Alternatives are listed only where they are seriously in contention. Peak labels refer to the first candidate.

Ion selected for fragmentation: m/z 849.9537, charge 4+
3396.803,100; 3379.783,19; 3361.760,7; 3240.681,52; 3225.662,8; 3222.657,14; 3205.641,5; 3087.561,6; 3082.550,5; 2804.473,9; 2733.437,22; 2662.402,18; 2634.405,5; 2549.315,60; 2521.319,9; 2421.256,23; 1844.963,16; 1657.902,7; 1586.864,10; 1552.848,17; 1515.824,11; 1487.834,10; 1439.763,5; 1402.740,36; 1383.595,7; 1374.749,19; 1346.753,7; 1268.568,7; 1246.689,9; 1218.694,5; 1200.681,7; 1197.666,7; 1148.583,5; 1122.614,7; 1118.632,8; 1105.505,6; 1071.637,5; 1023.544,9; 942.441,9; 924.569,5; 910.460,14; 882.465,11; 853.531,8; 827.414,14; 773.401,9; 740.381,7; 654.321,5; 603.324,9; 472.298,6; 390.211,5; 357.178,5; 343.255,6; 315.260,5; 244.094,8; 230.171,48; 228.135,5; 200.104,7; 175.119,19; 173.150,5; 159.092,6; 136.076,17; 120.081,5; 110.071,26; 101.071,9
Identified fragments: y1 (175.119) | y5 (654.321) | y7 (1197.666) | y9 (1439.763) | y10 (1552.848) | b1 (343.255) | b2 (472.298) | b5 (1118.632) | b6 (1246.689) | b7 (1374.749) | b8 (1487.834) | b11 (1844.963) | y12-H2O^2 (882.465) | b20-NH3 (3205.641) | a1 (315.260) | a6 (1218.694) | a7 (1346.753) | precursor (3396.803) | imm(Q) (101.071) | imm(Y) (136.076) | imm(W) (159.092) | whole tag (230.171)
Call: [+229.1629]-LEC[+57.0215]EK[+229.1629]QQIQNDLNQWK[+229.1629]TQYSR (confident, 99%)
Modifications: a TMT 6/10/11-plex tag on the N-terminus, carbamidomethylation on C3, a TMT 6/10/11-plex tag on K5 and a TMT 6/10/11-plex tag on K16
Formula: C139[13C]12H241N38[15N]3O45S
Theoretical neutral mass: 3395.7865 Da
Bond coverage: 11 of 20
Organism: Homo sapiens
Stretches of unproven order: C3-K5, Q9-D11, N13-Q14, W15-K16, T17-S20

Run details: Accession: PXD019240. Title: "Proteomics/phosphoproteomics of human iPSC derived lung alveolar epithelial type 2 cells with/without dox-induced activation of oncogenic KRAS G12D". The sample was obtained from Homo sapiens. The sample: strain: iPSC line with NKX2-1 GFP and SFTPC tdTomato reporters; material: iPSC-derived alveolar epithelial type 2 cells; genotype: doxycycline-inducible KRAS G12D in AAVS1; extract: whole proteome; tmt mix: doxycycline vs vehicle. The digesting enzyme was trypsin. The measurements were made on Q Exactive HF-X. These are deconvoluted peaks, so an ion of higher charge, the precursor included, can appear at its 1+ m/z.